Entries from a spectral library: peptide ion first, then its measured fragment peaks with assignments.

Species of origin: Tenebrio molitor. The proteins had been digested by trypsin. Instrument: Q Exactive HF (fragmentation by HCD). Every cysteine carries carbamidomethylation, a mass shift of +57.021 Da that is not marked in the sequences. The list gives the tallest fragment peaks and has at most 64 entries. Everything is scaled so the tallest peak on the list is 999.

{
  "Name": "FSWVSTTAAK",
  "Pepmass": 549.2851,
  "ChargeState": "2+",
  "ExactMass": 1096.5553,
  "masses": [110.071, 120.081, 129.102, 130.065, 130.086, 136.076, 143.118, 147.113, 157.134, 159.092, 162.091, 169.134, 170.059, 173.128, 175.121, 183.150, 185.128, 185.165, 186.123, 187.144, 197.128, 199.181, 200.140, 201.044, 201.123, 203.139, 207.113, 211.142, 215.138, 218.150, 226.118, 226.154, 227.175, 235.108, 235.143, 240.134, 244.165, 249.160, 258.159, 261.156, 274.117, 303.170, 316.223, 348.192, 390.245, 403.176, 423.719, 443.262, 491.284, 577.581, 578.317, 677.383, 717.792, 719.412, 753.299, 772.397, 788.434, 814.371, 836.444, 863.463, 885.488, 887.506, 913.442, 950.497],
  "heights": [83, 484, 574, 37, 163, 458, 66, 200, 80, 376, 37, 44, 36, 51, 64, 43, 58, 58, 48, 99, 41, 156, 44, 80, 57, 123, 369, 33, 69, 77, 35, 39, 168, 999, 57, 31, 145, 32, 45, 51, 49, 91, 38, 597, 40, 61, 47, 41, 44, 41, 249, 212, 49, 55, 36, 39, 71, 60, 33, 91, 73, 39, 34, 70],
  "ann": ["", "F immonium", "y1-H2O", "", "y1-NH3", "", "", "y1", "", "W immonium", "", "", "", "", "", "", "", "", "", "", "", "", "y2-H2O", "", "y2-NH3", "", "a2", "", "", "y2", "", "", "", "b2", "", "", "", "", "", "", "internal SW", "", "", "", "", "b3-H2O", "y8-NH3^2+", "", "y5", "", "y6", "y7", "", "", "", "", "", "", "", "y8", "", "", "", "y9"]
}
Estimated probability: 99%

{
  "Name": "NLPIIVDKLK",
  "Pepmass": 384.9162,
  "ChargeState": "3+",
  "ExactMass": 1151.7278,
  "masses": [110.072, 120.081, 129.102, 130.066, 130.086, 133.086, 136.076, 141.102, 143.118, 147.113, 155.118, 157.134, 158.092, 159.092, 171.112, 173.080, 175.119, 183.113, 183.149, 185.128, 193.097, 199.180, 199.905, 199.928, 200.139, 211.144, 225.043, 227.175, 228.134, 229.129, 235.144, 244.129, 246.155, 260.197, 263.139, 272.175, 273.134, 298.212, 300.690, 301.130, 303.661, 309.208, 324.227, 349.185, 356.110, 356.285, 359.240, 388.291, 430.277, 456.278, 463.307, 469.255, 475.242, 503.317, 518.267, 543.361, 569.367, 588.323, 600.374, 602.389, 656.445, 657.435, 715.472, 828.556],
  "heights": [66, 248, 195, 34, 53, 29, 247, 98, 133, 105, 86, 51, 38, 35, 31, 33, 229, 99, 299, 73, 37, 680, 205, 33, 331, 135, 33, 294, 46, 46, 40, 54, 35, 47, 31, 32, 34, 40, 66, 32, 36, 47, 34, 34, 93, 44, 97, 46, 361, 35, 51, 48, 51, 81, 40, 999, 60, 56, 63, 113, 174, 42, 185, 52],
  "ann": ["", "", "y1-H2O", "", "y1-NH3", "", "", "", "", "y1", "", "", "", "", "", "", "", "", "", "", "", "", "", "", "a2", "", "", "", "b2", "", "", "", "", "y2", "", "", "", "", "", "", "", "y8^3+", "", "", "", "", "", "y3", "", "", "y8^2+", "", "", "y4", "", "", "", "", "", "y5", "", "", "y6", "y7"]
}
Estimated probability: 99%

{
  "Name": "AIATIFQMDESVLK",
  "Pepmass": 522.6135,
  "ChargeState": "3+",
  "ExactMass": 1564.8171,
  "masses": [110.071, 120.081, 129.102, 130.065, 130.086, 136.076, 141.102, 143.118, 147.113, 157.134, 159.092, 173.093, 175.119, 185.128, 185.165, 187.144, 199.181, 200.139, 201.124, 215.139, 227.176, 230.077, 233.165, 251.151, 256.166, 260.196, 261.160, 268.166, 276.134, 286.178, 288.203, 300.063, 301.059, 302.543, 302.586, 314.099, 339.203, 357.214, 401.287, 413.166, 446.300, 452.289, 470.300, 544.206, 548.760, 575.339, 590.277, 604.274, 645.358, 646.815, 653.309, 670.334, 671.329, 690.368, 700.366, 703.537, 758.439, 783.411, 784.402, 818.486, 821.406, 932.434, 949.473, 1096.541],
  "heights": [116, 999, 259, 78, 98, 243, 77, 75, 273, 495, 76, 60, 163, 210, 44, 82, 115, 52, 160, 75, 53, 65, 127, 61, 47, 125, 55, 174, 68, 57, 43, 55, 47, 48, 77, 54, 174, 104, 47, 48, 62, 105, 51, 43, 58, 97, 69, 54, 124, 62, 52, 108, 137, 213, 129, 64, 76, 68, 76, 101, 211, 124, 43, 60],
  "ann": ["", "F immonium", "y1-H2O", "", "y1-NH3", "", "", "", "y1", "a2", "", "internal AT", "", "b2", "", "", "", "", "", "y4-NH3^2+", "", "", "internal IF-CO", "", "b3", "y2", "internal IF", "internal IAT-H2O", "internal FQ", "internal IAT", "", "", "", "", "", "", "b4-H2O", "b4", "", "", "y4", "b5-H2O", "b5", "", "", "y5", "", "", "", "", "", "", "", "y6", "", "", "", "", "", "", "y7", "y8-NH3", "y8", "y9"]
}
Estimated probability: 99%

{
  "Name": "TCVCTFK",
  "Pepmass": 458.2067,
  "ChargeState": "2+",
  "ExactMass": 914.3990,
  "masses": [110.072, 119.082, 120.081, 127.087, 129.103, 130.087, 136.076, 143.118, 147.113, 158.092, 159.077, 159.092, 173.129, 175.119, 181.096, 183.077, 185.092, 186.124, 193.097, 197.129, 199.181, 200.103, 201.124, 204.135, 226.119, 228.134, 229.100, 242.150, 244.166, 260.197, 262.086, 270.145, 272.172, 277.146, 286.151, 294.181, 308.171, 320.662, 321.511, 333.189, 364.706, 395.233, 401.213, 402.246, 434.237, 448.706, 500.246, 501.319, 503.297, 523.275, 555.257, 562.287, 571.297, 599.316, 603.297, 629.379, 631.356, 654.331, 675.367, 691.356, 717.418, 728.406, 786.391, 814.362],
  "heights": [390, 211, 296, 63, 999, 250, 544, 87, 379, 81, 125, 75, 225, 375, 55, 65, 169, 149, 79, 76, 74, 86, 98, 178, 82, 64, 75, 61, 88, 57, 91, 59, 154, 72, 102, 91, 69, 60, 71, 94, 223, 63, 94, 66, 238, 111, 84, 55, 131, 55, 153, 68, 61, 63, 71, 82, 98, 191, 129, 54, 62, 217, 57, 77],
  "ann": ["", "", "F immonium", "", "y1-H2O", "y1-NH3", "", "", "y1", "", "", "", "", "", "", "", "", "", "", "", "", "", "", "", "", "", "", "", "", "", "b2", "", "", "", "", "y2", "", "", "", "", "", "y3", "", "", "", "", "", "", "", "", "y4", "", "", "", "", "", "", "y5", "", "", "", "", "", "y6"]
}
Estimated probability: 99%